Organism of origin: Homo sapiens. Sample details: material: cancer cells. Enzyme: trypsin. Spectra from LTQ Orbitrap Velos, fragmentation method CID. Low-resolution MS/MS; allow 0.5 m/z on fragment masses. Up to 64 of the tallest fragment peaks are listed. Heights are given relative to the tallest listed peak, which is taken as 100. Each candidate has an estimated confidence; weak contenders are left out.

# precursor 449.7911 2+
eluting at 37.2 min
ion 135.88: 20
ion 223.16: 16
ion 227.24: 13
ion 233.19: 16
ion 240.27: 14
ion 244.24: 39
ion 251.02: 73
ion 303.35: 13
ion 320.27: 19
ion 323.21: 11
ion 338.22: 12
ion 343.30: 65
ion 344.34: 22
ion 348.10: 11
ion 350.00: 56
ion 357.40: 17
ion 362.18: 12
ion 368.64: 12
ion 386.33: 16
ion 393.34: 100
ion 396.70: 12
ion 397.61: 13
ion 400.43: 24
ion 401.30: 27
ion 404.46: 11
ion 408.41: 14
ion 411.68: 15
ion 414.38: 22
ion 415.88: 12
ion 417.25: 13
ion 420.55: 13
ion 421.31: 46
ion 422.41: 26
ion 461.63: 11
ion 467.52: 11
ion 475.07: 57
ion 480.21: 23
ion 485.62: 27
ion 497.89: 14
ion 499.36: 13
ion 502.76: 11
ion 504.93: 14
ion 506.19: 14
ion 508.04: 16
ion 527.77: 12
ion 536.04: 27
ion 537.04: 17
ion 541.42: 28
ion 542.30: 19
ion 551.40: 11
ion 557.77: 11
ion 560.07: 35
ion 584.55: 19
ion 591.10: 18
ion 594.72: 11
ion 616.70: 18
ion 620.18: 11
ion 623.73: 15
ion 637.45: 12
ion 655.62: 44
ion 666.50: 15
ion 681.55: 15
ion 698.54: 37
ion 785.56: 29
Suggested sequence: ISNVKIPK
Probability correct: 99%
Modified residues: none; Molecular formula: C41H75N11O11; Theoretical neutral mass: 897.5648 Da; Precursor error: +3.2 ppm; Intensity explained: 28%; Cleavages seen: 6 of 7; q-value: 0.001; Protein match: Large ribosomal subunit protein eL6 (RPL6, Q02878); Position in protein: 203-210; Species: Homo sapiens; Observed mass: 897.568 Da; Order taken from the database: P7-K8
Ion assignments: 393.34 = y7++; 350.00 = y6++; 655.62 = b6; 244.24 = y2; 698.54 = y6; 785.56 = y7; 414.38 = b4; 584.55 = y5; 357.40 = y3; 681.55 = y6-NH3; 227.24 = y2-NH3